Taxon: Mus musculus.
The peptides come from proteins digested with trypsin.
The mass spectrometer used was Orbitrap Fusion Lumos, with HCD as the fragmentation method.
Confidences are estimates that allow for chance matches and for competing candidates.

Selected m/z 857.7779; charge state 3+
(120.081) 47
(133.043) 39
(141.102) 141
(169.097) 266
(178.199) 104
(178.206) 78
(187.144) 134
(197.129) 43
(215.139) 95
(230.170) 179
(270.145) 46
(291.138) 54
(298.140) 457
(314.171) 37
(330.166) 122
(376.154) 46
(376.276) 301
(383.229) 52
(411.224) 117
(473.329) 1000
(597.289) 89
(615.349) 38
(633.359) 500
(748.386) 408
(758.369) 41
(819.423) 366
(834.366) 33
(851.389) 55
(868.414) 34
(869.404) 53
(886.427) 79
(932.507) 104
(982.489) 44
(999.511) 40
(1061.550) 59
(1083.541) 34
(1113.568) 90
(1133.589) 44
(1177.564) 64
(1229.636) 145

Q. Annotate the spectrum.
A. 376.276 = y1, 473.329 = y2, 633.359 = y3, 748.386 = y4, 819.423 = y5, 932.507 = y6, 1061.550 = y7, 1229.636 = y9, 215.139 = b2, 330.166 = b3, 758.369 = b7, 886.427 = b8, 999.511 = b9, 615.349 = y3-H2O, 197.129 = b2-H2O, 868.414 = b8-H2O, 869.404 = b8-NH3, 982.489 = b9-NH3, 1083.541 = b10-NH3, 187.144 = a2, 141.102 = int. PA-CO, 169.097 = int. PA, 298.140 = int. PAE, 314.171 = int. AEL, 411.224 = int. EIPA, 597.289 = int. PAELAD, 133.043 = immonium C(cam), 230.170 = intact tag

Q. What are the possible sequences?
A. TLDLSNNQLTEIPAELADC[Carbamidomethyl]PK[TMT6plex]
Estimated confidence: firm

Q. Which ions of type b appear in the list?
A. b2, b3, b7, b8 and b9.

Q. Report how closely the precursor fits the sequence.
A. +0.7 ppm, based on a calculated m/z of 857.7773.

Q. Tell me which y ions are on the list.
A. y1, y2, y3, y4, y5, y6, y7 and y9.

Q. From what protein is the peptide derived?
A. Leucine-rich repeat-containing protein 47 (Lrrc47, Q505F5), residues 208 to 228.